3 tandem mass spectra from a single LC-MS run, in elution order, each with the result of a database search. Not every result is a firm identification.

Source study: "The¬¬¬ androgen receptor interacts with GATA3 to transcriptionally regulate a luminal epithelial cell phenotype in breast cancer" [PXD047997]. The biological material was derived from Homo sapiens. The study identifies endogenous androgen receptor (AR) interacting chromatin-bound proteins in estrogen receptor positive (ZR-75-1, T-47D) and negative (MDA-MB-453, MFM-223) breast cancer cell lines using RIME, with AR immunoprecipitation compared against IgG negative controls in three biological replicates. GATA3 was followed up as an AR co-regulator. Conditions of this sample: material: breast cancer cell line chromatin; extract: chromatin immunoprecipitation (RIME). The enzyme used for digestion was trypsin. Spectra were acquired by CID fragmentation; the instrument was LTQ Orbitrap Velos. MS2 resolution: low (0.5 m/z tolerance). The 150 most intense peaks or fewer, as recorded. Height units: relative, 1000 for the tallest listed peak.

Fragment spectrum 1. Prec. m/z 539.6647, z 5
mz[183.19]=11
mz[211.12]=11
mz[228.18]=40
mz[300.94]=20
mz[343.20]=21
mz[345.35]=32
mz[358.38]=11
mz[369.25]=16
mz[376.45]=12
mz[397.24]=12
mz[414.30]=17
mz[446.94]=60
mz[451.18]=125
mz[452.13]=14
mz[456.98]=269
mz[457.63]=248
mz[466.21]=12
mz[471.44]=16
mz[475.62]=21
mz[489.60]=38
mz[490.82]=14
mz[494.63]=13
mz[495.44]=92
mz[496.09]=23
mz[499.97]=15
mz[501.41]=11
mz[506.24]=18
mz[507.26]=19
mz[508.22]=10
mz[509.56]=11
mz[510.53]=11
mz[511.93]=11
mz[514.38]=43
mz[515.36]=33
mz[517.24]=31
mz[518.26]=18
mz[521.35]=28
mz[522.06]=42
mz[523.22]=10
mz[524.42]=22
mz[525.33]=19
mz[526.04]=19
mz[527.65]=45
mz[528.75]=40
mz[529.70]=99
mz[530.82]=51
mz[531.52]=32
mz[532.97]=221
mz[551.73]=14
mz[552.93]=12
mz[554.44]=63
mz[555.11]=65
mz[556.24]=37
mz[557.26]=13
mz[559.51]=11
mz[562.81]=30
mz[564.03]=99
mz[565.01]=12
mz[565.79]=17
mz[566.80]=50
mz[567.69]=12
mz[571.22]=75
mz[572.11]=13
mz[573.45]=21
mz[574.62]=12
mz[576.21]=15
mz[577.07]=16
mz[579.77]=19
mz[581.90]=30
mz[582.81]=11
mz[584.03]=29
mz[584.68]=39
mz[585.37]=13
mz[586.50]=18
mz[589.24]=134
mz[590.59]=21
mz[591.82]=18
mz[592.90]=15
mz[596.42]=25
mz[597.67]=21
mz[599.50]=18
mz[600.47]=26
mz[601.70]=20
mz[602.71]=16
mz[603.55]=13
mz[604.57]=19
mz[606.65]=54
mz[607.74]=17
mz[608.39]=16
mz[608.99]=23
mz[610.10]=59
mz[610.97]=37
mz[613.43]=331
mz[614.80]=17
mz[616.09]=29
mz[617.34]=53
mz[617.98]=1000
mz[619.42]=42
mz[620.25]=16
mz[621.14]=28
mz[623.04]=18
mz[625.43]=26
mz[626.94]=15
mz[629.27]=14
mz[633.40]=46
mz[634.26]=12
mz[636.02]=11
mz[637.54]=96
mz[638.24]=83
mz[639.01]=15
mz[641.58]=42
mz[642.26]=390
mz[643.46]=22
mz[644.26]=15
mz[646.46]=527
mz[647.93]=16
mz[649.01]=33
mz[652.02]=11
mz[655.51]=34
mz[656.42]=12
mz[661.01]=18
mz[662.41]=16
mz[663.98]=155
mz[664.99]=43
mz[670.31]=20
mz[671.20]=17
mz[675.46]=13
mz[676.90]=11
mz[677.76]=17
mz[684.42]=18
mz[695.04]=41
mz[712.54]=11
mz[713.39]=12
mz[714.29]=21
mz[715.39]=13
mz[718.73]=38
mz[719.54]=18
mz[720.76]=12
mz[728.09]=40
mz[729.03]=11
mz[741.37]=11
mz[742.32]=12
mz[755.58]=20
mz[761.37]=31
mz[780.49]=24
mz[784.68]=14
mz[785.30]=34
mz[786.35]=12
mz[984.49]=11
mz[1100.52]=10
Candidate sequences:
#1 LNDAQAPKEEDN[Deamidated]NKPGKEDGNKPGK	0.45
#2 LNDAQAPKEEDNN[Deamidated]KPGKEDGNKPGK	0.25
#3 LNDAQAPKEEDNNKPGKEDGN[Deamidated]KPGK	0.05
#4 LNDAQ[Deamidated]APKEEDNNKPGKEDGNKPGK	0.05
#5 something else	0.20
Annotated peaks (top candidate): 228.18 = b2 | 343.20 = b3 | 451.18 = y13-18^3 | 456.98 = y13^3 | 495.44 = y14^3 | 564.03 = y11^2 | 600.47 = y6 | 613.43 = b6 | 617.98 = b17^3 | 663.98 = b12^2

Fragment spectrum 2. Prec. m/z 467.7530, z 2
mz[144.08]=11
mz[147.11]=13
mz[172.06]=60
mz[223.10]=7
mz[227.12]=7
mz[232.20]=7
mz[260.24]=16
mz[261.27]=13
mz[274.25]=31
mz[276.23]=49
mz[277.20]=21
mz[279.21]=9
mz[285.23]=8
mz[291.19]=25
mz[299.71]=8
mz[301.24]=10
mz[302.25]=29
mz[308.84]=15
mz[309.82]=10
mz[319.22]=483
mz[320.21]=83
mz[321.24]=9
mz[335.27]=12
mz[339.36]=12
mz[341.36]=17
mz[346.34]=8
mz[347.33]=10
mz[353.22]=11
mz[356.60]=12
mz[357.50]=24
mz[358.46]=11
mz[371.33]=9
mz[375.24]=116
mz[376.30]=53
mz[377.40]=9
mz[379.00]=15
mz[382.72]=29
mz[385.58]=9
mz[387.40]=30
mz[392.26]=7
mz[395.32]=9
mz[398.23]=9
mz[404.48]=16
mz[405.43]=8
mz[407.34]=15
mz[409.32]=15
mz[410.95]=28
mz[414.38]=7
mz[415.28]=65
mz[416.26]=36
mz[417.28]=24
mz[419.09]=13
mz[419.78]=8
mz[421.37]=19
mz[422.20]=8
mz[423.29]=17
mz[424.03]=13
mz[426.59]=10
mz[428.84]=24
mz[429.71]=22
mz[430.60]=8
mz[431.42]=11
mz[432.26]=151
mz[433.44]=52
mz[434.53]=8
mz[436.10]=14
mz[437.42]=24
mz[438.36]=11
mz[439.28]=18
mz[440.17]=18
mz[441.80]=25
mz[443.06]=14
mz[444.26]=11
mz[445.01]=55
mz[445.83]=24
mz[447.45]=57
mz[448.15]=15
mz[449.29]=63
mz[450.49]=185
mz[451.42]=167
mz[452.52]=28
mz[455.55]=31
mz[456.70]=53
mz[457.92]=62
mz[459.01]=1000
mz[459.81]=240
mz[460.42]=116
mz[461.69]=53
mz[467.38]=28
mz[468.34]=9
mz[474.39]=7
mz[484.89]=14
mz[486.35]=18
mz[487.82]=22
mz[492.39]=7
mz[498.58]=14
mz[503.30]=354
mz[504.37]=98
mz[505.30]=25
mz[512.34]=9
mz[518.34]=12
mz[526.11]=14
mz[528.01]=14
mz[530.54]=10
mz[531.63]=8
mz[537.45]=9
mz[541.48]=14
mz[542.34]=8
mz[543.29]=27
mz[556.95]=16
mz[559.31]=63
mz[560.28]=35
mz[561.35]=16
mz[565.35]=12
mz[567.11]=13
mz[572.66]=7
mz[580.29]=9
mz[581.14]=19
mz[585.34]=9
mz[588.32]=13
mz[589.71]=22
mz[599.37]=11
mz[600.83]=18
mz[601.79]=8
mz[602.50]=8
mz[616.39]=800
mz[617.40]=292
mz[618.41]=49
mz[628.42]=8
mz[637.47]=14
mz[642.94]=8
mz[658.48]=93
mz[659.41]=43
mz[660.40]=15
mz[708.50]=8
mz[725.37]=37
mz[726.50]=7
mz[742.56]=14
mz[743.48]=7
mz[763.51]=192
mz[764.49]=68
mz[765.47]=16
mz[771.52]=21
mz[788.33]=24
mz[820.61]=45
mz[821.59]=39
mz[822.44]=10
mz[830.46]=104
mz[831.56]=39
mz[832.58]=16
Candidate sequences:
#1 NGFIQS[Formyl]LK	0.90
Monoisotopic mass: 933.4920 Da; Precursor error: -0.6 ppm; Share of listed intensity explained: 53%; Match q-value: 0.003
Annotated peaks: 172.06 = b2 | 291.19 = a3 | 319.22 = b3 | 375.24 = y3 | 415.28 = b4-17 | 432.26 = b4 | 433.44 = b4 iso1 | 459.01 = precursor-18^2 | 503.30 = y4 | 504.37 = y4 iso1 | 543.29 = b5-17 | 616.39 = y5 | 617.40 = y5 iso1 | 763.51 = y6 | 764.49 = y6 iso1 | 788.33 = b7

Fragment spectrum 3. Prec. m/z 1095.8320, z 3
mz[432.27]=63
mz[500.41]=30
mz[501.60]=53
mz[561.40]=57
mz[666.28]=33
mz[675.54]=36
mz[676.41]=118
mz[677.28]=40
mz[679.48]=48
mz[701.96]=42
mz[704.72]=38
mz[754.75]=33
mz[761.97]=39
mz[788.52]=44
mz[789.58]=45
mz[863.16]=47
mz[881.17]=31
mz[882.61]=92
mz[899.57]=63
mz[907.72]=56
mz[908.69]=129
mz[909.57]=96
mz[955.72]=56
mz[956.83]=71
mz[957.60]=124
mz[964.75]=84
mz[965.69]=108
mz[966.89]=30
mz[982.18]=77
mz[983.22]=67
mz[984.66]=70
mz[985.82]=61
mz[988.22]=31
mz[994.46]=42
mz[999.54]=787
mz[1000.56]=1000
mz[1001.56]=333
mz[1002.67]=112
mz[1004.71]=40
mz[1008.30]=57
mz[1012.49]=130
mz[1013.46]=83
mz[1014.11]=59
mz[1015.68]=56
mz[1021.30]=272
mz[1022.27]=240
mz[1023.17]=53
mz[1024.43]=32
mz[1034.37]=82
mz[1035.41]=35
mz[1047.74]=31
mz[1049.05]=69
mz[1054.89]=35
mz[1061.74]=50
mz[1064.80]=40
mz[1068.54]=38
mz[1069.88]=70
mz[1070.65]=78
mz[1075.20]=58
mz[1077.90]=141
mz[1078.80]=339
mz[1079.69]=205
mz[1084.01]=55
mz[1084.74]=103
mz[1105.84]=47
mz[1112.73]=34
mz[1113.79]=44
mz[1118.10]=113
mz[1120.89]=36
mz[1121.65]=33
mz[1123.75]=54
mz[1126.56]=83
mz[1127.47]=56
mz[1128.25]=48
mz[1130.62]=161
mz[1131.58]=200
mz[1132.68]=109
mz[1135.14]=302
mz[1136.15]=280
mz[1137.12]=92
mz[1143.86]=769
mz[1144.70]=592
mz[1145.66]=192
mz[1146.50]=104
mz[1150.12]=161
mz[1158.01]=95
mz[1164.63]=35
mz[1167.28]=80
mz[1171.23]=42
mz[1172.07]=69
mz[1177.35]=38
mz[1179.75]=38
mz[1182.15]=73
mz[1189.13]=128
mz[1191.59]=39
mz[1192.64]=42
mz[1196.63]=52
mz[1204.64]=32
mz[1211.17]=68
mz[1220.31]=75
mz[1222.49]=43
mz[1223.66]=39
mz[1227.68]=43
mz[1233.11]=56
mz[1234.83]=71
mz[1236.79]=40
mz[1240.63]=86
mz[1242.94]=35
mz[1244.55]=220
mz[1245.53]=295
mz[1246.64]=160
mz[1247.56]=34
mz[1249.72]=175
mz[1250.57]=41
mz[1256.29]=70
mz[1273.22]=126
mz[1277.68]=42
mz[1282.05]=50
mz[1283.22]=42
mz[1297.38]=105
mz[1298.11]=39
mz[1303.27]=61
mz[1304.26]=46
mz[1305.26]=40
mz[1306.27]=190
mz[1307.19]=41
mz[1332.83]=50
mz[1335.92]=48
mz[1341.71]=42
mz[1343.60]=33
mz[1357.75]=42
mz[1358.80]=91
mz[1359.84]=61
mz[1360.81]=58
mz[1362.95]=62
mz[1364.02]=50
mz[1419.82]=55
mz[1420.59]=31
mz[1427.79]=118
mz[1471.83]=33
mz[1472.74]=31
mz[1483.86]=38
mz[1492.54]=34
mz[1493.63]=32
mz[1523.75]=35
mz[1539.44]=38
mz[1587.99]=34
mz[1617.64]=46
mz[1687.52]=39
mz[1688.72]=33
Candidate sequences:
#1 ADNNFNKEQQN[Deamidated]AFYEILNMPN[Deamidated]LNEEQR	0.30
#2 ADNNFNKEQQN[Deamidated]AFYEILN[Deamidated]MPNLNEEQR	0.05
#3 ADNNFNKEQQN[Deamidated]AFYEILNMPNLN[Deamidated]EEQR	0.05
#4 ADNNFNKEQQ[Deamidated]NAFYEILNMPN[Deamidated]LNEEQR	0.05
#5 something else	0.55
Annotated peaks (top candidate): 432.27 = y3 | 561.40 = y4 | 676.41 = b6 | 677.28 = b6 iso1 | 788.52 = y6 | 882.61 = y14^2 | 964.75 = b16^2 | 1000.56 = y8 | 1001.56 = y8 iso1 | 1021.30 = b17^2 | 1077.90 = b18^2 | 1131.58 = y9 | 1132.68 = y9 iso1 | 1143.86 = b19^2 | 1240.63 = b21-18^2 | 1245.53 = y10 | 1246.64 = y10 iso1 | 1249.72 = b21^2 | 1358.80 = y11 | 1359.84 = y11 iso1 | 1427.79 = b24^2 | 1471.83 = y12 | 1472.74 = y12 iso1